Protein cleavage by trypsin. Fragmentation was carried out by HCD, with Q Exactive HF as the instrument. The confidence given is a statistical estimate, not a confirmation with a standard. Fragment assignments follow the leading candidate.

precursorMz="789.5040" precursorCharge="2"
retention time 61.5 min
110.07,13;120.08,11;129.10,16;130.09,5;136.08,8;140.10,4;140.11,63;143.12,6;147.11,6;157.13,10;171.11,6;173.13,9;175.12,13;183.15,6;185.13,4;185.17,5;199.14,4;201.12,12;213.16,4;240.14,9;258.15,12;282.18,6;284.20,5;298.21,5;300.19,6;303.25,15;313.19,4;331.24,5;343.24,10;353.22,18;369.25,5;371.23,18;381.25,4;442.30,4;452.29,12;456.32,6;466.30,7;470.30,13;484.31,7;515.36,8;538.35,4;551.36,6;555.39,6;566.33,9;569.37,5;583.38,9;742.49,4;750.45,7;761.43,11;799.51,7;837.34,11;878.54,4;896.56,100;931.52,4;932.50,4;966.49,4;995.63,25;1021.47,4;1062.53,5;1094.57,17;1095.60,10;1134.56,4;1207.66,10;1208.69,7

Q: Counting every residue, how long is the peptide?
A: The peptide is 15 residues long.

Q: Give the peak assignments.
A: 129.10 y1-H2O+, 130.09 y1-NH3+, 143.12 a2+, 147.11 y1+, 171.11 b2+, 240.14 internal GLS-H2O, 258.15 internal GLS, 282.18 internal SLV-H2O, 284.20 b3+, 300.19 internal SLV, 331.24 y2+, 343.24 a4+, 353.22 b4-H2O+, 371.23 b4+, 456.32 a5+, 466.30 b5-H2O+, 484.31 b5+, 515.36 y3+, 566.33 internal PGGGIK[Propionyl], 742.49 y6+, 799.51 y7+, 896.56 y8+, 995.63 y9+

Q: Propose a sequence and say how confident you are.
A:
* LGLSLVVPGGGIK[Propionyl]K[Propionyl]K (probable)

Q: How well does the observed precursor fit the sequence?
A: That is an error of +1.2 ppm, since the calculated m/z is 789.5031.